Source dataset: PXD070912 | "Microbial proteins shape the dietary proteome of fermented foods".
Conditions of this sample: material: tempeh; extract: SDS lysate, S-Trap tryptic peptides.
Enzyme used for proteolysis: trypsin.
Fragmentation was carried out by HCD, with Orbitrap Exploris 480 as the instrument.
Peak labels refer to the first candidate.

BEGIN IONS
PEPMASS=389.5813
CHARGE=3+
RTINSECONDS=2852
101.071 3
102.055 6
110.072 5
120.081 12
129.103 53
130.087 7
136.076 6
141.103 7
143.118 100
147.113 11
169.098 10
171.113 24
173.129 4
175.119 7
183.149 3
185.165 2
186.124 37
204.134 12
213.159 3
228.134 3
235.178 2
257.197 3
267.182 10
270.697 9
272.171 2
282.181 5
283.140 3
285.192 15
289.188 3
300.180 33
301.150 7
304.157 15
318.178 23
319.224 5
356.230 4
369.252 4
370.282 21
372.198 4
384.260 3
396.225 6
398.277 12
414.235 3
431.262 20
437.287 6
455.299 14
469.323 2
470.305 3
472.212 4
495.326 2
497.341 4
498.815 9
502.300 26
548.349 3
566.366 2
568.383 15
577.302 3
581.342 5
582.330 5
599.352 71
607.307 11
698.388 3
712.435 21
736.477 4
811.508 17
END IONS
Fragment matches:
147.113 → y1 +K
204.134 → y2 +G
318.178 → y3 +N
431.262 → y4 +L
502.300 → y5 +A
599.352 → y6 +P
300.180 → y6^2
712.435 → y7 +L
811.508 → y8 +V
470.305 → y9^2 +K
498.815 → y10^2 +G
548.349 → y11^2 +V
171.113 → b2 +AV
228.134 → b3 +G
356.230 → b4 +K
455.299 → b5 +V
568.383 → b6 +L
736.477 → b8 +PA
129.103 → y1-18
130.087 → y1-17
186.124 → y2-18
301.150 → y3-17
414.235 → y4-17
582.330 → y6-17
437.287 → b5-18
143.118 → a2
141.103 → PA-28 internal
169.098 → PA internal
185.165 → VL-28 internal
213.159 → VL internal
282.181 → LPA internal
285.192 → VGK internal
384.260 → VGKV internal
396.225 → PALN internal
398.277 → GKVL internal
Sequence: AVGKVLPALNGK 99%
PTMs: none; Molecular formula: C53H95N15O14; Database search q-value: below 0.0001